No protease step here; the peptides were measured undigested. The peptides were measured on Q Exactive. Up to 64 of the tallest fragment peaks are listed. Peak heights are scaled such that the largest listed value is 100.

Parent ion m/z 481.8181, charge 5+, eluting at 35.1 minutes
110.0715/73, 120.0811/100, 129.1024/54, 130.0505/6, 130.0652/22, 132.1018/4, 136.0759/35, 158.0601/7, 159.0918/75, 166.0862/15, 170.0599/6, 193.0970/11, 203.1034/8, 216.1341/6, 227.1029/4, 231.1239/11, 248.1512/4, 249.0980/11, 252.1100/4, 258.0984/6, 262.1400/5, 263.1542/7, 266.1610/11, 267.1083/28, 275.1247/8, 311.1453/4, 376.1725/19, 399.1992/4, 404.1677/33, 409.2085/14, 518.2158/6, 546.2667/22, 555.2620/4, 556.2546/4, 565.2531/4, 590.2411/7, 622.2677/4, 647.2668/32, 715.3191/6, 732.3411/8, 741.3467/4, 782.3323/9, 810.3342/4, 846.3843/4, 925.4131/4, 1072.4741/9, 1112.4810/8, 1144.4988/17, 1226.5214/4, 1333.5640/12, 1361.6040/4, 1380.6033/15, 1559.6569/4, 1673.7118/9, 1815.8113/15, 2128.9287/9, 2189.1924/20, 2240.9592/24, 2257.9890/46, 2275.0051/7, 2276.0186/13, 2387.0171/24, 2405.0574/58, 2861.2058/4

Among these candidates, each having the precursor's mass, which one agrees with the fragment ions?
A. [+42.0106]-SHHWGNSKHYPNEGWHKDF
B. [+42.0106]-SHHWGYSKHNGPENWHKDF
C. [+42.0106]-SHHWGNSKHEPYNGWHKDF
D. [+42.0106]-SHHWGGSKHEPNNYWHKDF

B.

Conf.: confident, 99%
Ion assignments: 110.0715 -> immonium H | 120.0811 -> immonium F | 130.0505 -> b1 | 136.0759 -> immonium Y | 159.0918 -> immonium W | 166.0862 -> y1 | 216.1341 -> internal SK | 227.1029 -> internal PE | 249.0980 -> b2-H2O | 252.1100 -> internal HN | 266.1610 -> internal KH | 267.1083 -> b2 | 275.1247 -> internal HH | 376.1725 -> a3 | 404.1677 -> b3 | 409.2085 -> y3 | 546.2667 -> y4 | 556.2546 -> y9-H2O 2+ | 565.2531 -> y9 2+ | 590.2411 -> b4 | 622.2677 -> y10 2+ | 647.2668 -> b5 | 715.3191 -> y5-NH3 | 732.3411 -> y5 | 782.3323 -> a6 | 810.3342 -> b6 | 846.3843 -> y6 | 1072.4741 -> y8 | 1112.4810 -> y9-NH3 | 1144.4988 -> b9-H2O | 1226.5214 -> y10-NH3 | 1333.5640 -> b11 | 1380.6033 -> y11 | 1559.6569 -> b13 | 1673.7118 -> b14 | 1815.8113 -> y15 | 2257.9890 -> y18-H2O | 2276.0186 -> y18 | 2405.0574 -> p